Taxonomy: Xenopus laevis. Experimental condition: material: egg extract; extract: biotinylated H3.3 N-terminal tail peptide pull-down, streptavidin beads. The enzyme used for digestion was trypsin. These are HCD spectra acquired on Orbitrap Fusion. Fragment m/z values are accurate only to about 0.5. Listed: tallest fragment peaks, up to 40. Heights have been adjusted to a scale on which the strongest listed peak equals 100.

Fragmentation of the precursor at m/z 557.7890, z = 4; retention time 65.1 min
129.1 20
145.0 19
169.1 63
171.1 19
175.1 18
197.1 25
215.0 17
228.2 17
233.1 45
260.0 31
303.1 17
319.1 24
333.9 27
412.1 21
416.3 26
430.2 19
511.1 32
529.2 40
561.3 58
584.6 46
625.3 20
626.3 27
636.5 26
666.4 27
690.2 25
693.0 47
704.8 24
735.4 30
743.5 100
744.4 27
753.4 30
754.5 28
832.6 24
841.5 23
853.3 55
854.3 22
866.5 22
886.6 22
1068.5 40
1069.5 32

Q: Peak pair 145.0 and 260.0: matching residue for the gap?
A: For a gap of 115.0, the match is aspartate (D), with residue mass 115.0.

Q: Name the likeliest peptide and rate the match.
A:
1. SGDSTVPVTNCVSDISHLIRK	very strong

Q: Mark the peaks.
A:
| m/z | ion |
|---|---|
| 743.5 | y13^2+ |
| 561.3 | y15^3+ |
| 693.0 | y12^2+ |
| 584.6 | y10^2+ |
| 1068.5 | y9 |
| 1069.5 | y9 13C |
| 260.0 | b3 |
| 753.4 | y6 |
| 735.4 | y6-18 |
| 333.9 | y5^2+ |
| 666.4 | y5 |
| 626.3 | b7-18 |
| 416.3 | y3 |
| 832.6 | y15-18^2+ |
| 841.5 | y15^2+ or b17-18^2+ |
| 866.5 | y7 |
| 129.1 | y1-18 |
| 430.2 | b5-18 |
| 145.0 | b2 |
| 303.1 | y2 |

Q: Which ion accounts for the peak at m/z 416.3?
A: The signal at m/z 416.3 is annotated y3: the last 3 residues (IRK), charge 1+.

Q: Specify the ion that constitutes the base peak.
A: At m/z 743.5: y13^2+, corresponding to the last 13 residues (TNCVSDISHLIRK), charge 2+.